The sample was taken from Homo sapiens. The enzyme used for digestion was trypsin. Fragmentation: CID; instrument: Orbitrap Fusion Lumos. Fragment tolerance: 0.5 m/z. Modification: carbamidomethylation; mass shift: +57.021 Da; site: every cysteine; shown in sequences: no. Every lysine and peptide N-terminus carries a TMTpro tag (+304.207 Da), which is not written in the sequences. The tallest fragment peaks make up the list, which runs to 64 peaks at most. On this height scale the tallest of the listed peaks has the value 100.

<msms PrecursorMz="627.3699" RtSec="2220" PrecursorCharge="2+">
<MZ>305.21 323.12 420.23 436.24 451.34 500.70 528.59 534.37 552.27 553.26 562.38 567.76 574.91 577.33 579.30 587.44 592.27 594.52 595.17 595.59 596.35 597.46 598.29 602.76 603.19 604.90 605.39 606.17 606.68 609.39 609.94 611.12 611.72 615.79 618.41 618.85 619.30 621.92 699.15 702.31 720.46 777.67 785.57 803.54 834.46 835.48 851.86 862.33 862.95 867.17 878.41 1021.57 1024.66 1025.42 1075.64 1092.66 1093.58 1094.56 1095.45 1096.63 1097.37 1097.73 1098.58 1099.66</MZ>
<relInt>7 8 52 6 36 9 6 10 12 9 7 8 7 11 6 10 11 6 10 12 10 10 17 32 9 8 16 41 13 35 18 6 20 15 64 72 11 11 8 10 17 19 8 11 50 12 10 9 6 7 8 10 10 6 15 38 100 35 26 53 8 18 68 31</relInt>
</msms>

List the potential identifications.
DGGPATK [0.98]

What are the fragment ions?
420.23 (b1) | 451.34 (y1) | 534.37 (b3 or y2-H2O) | 552.27 (y2) | 605.39 (y3-H2O) | 618.85 (parent-H2O++) | 702.31 (b5) | 720.46 (y4) | 803.54 (b6) | 834.46 (y6) | 835.48 (y6 isotope)

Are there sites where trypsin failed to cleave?
Count: 0.